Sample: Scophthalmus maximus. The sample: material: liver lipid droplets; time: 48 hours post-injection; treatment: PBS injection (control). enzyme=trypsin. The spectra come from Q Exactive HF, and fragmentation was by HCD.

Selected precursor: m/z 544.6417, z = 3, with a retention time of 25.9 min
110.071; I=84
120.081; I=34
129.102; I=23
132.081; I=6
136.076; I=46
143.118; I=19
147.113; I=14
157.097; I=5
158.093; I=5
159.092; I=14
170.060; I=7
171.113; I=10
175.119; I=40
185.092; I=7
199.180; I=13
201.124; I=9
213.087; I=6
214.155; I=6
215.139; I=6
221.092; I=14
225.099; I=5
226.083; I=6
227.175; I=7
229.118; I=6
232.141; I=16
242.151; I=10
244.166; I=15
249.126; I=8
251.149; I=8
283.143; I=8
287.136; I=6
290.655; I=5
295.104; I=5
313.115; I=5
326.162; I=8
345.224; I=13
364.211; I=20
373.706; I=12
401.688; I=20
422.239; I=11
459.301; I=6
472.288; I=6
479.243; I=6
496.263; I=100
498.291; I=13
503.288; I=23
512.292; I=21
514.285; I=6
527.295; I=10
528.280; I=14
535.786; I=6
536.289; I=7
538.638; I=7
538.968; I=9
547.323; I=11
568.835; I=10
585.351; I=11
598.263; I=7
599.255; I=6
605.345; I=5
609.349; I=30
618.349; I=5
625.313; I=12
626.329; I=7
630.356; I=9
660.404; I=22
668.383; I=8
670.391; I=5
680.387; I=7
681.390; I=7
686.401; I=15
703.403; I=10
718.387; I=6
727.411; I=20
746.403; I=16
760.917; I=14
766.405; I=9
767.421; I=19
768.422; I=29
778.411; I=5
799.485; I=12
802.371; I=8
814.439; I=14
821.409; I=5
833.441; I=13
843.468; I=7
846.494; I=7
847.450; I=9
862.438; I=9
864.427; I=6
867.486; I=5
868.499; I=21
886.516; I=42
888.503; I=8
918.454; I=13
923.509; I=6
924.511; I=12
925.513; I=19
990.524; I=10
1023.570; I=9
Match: RLPAFTLSHLPSHR (prob. 99%)
Precursor mass error: -1.4 ppm | Bond coverage: 7 of 13 | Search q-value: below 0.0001 | Measured neutral mass: 1630.903 Da
Fragment annotation: y1 +R (175.12), y4 +PSH (496.26), y5 +L (609.35), y6 +H (746.40), y6(2+) (373.71), y7 +S (833.44), b5 (585.35), b6 +T (686.40), b7 +L (799.49), b8 +S (886.52), b9 +H (1023.57), b9(2+) (512.29), b10(2+) +L (568.84), y1-NH3 (158.09), b6-H2O (668.38), b8-H2O (868.50), b9-H2O(2+) (503.29), parent-H2O(3+) (538.64), parent-NH3(3+) (538.97), H immonium (110.07), F immonium (120.08)